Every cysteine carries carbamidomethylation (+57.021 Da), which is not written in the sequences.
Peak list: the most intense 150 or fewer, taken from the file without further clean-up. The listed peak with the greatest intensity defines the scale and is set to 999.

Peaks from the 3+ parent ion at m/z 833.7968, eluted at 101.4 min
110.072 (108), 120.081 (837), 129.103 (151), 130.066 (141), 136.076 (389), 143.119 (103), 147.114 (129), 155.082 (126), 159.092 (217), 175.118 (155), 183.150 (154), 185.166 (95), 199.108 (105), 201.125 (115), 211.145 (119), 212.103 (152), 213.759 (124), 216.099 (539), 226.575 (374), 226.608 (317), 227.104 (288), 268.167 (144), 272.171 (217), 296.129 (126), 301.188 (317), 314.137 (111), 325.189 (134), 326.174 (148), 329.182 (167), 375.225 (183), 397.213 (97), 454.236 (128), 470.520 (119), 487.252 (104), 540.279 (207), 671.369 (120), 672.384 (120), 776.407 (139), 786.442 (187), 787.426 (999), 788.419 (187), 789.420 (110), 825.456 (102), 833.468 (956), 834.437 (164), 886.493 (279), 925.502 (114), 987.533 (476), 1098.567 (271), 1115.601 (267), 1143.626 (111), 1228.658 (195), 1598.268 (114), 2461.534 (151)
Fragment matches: 147.11 is y1 +K, 375.23 is y3 +LD, 787.43 is y7, 886.49 is y8 +V, 987.53 is y9 +T, 1115.60 is y10 +Q, 216.10 is b2 +SQ, 329.18 is b3 +L, 487.25 is b5 +GT, 671.37 is b7 +AL, 129.10 is y1-H2O, 1098.57 is y10-NH3, 540.28 is b6-H2O, 825.46 is b9-H2O, 301.19 is a3, 201.13 is internal SL, 314.14 is internal PSQ(+0.98)
Candidates:
#1 SQLGTALTALDSLLQTVPSQ(+0.98)VLDK, probability 85%
Modifications: deamidation on Q20
Chemical formula: C109H187N27O39
Precursor error: +8.2 ppm
Bonds covered: 10 of 23
Neutral mass: 2498.369 Da

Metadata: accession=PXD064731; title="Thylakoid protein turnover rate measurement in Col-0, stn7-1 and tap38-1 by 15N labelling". The sample was obtained from Arabidopsis thaliana. The sample was digested using trypsin. Fragment spectra were generated by HCD and measured on Orbitrap Exploris 240.